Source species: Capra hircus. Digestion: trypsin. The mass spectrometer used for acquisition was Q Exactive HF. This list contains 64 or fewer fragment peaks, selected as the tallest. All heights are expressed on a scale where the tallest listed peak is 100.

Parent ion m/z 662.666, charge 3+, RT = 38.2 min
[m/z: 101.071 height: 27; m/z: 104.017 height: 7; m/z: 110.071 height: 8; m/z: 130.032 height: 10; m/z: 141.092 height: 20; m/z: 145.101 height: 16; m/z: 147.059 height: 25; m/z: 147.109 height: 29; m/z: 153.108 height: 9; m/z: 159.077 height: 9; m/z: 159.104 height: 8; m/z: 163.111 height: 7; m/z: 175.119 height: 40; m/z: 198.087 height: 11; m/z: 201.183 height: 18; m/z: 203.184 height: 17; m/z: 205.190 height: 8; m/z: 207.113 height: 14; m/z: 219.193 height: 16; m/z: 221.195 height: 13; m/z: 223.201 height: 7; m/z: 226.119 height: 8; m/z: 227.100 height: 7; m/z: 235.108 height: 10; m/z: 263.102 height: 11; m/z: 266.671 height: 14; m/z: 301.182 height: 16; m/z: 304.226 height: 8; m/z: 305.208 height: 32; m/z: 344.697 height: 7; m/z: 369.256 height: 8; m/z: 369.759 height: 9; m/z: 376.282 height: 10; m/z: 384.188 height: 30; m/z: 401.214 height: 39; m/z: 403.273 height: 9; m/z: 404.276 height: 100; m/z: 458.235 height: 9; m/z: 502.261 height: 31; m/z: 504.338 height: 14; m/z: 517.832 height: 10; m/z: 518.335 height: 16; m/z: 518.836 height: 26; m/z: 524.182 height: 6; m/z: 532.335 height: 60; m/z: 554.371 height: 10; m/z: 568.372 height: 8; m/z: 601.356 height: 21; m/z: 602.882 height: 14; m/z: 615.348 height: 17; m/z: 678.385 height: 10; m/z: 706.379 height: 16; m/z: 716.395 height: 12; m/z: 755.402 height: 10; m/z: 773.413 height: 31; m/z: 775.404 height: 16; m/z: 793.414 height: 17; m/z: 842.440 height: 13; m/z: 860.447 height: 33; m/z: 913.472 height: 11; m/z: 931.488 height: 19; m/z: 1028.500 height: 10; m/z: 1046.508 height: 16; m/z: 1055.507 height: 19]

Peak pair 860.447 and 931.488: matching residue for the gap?
Gap: 71.041 | Match: alanine (A) | Residue mass: 71.037

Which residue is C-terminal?
Arginine, symbol R.

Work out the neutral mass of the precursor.
1984.976 Da, found by subtracting 1.00728 from the m/z and multiplying the difference by 3.

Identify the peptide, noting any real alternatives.
1. [iTRAQ8plex]-VQC[Propionamide]SFDASGTLTPER (90%)

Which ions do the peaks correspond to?
- 101.071: imm(Q)
- 159.077: internal AS
- 175.119: y1
- 207.113: internal SF-CO
- 227.100: internal PE
- 235.108: internal SF
- 263.102: internal FD
- 376.282: a1
- 384.188: y3-NH3
- 401.214: y3
- 404.276: b1
- 502.261: y4
- 504.338: a2
- 524.182: internal C[Propionamide]SFD
- 532.335: b2
- 615.348: y5
- 678.385: a3
- 706.379: b3
- 716.395: y6
- 755.402: y7-H2O
- 773.413: y7
- 775.404: b4-H2O
- 793.414: b4
- 842.440: y8-H2O
- 860.447: y8
- 913.472: y9-H2O
- 931.488: y9
- 1028.500: y10-H2O
- 1046.508: y10
- 1055.507: b6

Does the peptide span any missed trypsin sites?
There are none.